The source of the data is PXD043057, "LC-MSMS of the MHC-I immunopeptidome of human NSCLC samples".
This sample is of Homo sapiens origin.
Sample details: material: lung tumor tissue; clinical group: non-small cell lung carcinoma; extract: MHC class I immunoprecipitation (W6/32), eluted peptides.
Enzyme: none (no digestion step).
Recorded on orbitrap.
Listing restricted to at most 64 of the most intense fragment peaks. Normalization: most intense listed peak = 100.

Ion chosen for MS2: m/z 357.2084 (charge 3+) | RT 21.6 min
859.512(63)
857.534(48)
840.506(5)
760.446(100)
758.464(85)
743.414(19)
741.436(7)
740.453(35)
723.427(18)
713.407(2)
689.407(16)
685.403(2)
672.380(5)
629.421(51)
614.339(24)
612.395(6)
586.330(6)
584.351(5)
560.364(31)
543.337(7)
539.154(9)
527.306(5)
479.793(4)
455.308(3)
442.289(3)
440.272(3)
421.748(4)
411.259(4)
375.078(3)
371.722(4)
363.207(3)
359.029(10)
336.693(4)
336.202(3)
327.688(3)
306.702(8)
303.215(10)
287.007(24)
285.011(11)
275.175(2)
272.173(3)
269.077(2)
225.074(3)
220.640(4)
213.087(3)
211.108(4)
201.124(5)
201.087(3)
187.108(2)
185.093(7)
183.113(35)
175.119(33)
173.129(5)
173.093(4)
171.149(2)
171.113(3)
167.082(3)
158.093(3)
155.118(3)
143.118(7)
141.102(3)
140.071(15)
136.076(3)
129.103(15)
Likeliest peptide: (-17.03)-QVVAETRKR [secure, 99%]
Elemental formula: C45H80N16O14
Precursor error: -0.6 ppm
Share of listed intensity explained: 45%
Backbone bonds with an ion: 7 of 8
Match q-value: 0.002
Protein match: Elongation factor 2 (EEF2, P13639)
Location: 833-841
Organism: Homo sapiens
Residues the ladder does not order: T6-R7
Annotated peaks:
y_1 +R: 175.119
y_2 +K: 303.215
y_4 +TR: 560.364
y_5 +E: 689.407
y_6 +A: 760.446
y_7 +V: 859.512
y_8^2 +V: 479.793
b_2 +(-17.03)-QV: 211.108
y_1-NH3: 158.093
y_3-NH3: 442.289
y_4-NH3: 543.337
y_4-NH3^2: 272.173
y_5-NH3: 672.380
y_5-H2O^2: 336.202
y_5-NH3^2: 336.693
y_6-NH3: 743.414
y_6-H2O^2: 371.722
y_7-NH3^2: 421.748
b_4-H2O: 363.207
a_2: 183.113
VA-CO internal: 143.118
VA internal: 171.113
AE-CO internal: 173.093
AE internal: 201.087